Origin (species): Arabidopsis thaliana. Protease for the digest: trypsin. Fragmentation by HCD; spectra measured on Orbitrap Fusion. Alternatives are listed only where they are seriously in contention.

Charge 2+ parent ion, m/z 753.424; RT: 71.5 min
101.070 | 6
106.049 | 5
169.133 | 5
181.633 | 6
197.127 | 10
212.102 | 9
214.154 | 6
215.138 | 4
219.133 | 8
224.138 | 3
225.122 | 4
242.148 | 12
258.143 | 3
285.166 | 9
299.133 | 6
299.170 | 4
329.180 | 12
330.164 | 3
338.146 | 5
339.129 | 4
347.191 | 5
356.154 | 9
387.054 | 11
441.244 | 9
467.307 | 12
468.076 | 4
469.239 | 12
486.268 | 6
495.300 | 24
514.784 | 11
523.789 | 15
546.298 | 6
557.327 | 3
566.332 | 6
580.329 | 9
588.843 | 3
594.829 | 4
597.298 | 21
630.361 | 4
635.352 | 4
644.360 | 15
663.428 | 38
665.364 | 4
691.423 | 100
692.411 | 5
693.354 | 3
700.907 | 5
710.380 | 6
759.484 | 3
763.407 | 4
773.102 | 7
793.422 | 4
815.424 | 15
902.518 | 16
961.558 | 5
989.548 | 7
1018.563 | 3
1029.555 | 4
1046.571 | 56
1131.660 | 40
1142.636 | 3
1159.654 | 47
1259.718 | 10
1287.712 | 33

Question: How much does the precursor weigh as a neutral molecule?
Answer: Neutral mass = 2 × (m/z − 1.00728) = 1504.833 Da.

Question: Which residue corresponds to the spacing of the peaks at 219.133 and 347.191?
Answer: The gap is 128.058, which matches glutamine (Q), residue mass 128.059.

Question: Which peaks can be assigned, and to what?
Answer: 106.049 (y1), 219.133 (y2), 347.191 (y3), 815.424 (y8), 285.166 (b3), 495.300 (b5), 691.423 (b7), 902.518 (b9), 989.548 (b10), 1046.571 (b11), 523.789 (b11 2+), 1159.654 (b12), 580.329 (b12 2+), 1287.712 (b13), 644.360 (b13 2+), 700.907 (b14 2+), 329.180 (y3-H2O), 330.164 (y3-NH3), 514.784 (b11-H2O 2+), 1142.636 (b12-NH3), 635.352 (b13-H2O 2+), 101.070 (a2), 467.307 (a5), 663.428 (a7), 961.558 (a10), 1131.660 (a12), 1259.718 (a13), 169.133 (internal PV-CO), 197.127 (internal PV), 212.102 (internal PN), 214.154 (internal IQ-CO), 242.148 (internal IQ), 258.143 (internal SGI), 299.133 (internal PNS), 299.170 (internal GIQ), 356.154 (internal PNSG), 469.239 (internal PNSGI), 597.298 (internal PNSGIQ)

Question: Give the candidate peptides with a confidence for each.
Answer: AGRPIPVPNSGIQIS 0.99